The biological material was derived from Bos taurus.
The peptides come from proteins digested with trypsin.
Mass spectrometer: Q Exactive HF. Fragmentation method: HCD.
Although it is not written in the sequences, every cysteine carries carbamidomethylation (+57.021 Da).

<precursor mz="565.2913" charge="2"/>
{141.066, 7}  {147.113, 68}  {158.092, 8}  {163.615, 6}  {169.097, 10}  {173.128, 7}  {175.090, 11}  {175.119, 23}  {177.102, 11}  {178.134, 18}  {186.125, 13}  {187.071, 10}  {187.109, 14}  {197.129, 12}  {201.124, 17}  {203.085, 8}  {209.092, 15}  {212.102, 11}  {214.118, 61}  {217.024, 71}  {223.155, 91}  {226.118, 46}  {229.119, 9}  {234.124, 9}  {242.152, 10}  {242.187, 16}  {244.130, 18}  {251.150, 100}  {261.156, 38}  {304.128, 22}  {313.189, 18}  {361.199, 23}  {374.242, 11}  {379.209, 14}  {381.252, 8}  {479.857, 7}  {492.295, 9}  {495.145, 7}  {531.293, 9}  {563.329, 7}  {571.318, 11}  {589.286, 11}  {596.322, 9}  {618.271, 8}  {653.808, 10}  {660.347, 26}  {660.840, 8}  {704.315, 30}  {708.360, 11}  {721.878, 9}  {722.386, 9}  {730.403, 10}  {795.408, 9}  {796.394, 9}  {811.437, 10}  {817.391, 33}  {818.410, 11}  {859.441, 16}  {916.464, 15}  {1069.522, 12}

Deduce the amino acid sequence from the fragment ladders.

Precursor (2+) at m/z 565.2913: neutral mass 1128.568 Da.

The y ions, taken from the C-terminus, build up from water plus a proton (19.018):
y1 175.119: +156.101 = R
y2 361.199: +186.080 = W
y4 589.286: +228.087 = a gap that may be M + P, or N + N (this step gives no order)
y5 704.315: +115.029 = D
y6 817.391: +113.076 = L/I
y7 916.464: +99.073 = V
Beyond the last y ion, up to the whole peptide (MH+): 213.11 = a gap that may be G + R, or N + V (this step gives no order)

b series, read from the N-terminus, starting from a proton (1.007):
b2 214.118: +213.111 = a gap that may be G + R, or N + V (this step gives no order)
b3 313.189: +99.071 = V

These steps get as far as [gap 213.111]VLD[gap 228.087]WR, leaving the gaps open. Mass does not tell L from I, so L stands for either.

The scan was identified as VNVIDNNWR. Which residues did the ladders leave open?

VN accounts for the 213.111 gap (calc. 213.111).
NN accounts for the 228.087 gap (calc. 228.086).
The whole peptide comes to 1128.568 Da, against 1128.568 measured.

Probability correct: 99%
What each peak is:
175.119  y1+
361.199  y2+
589.286  y4+
704.315  y5+
817.391  y6+
916.464  y7+
214.118  b2+
313.189  b3+
158.092  y1-NH3+
186.125  a2+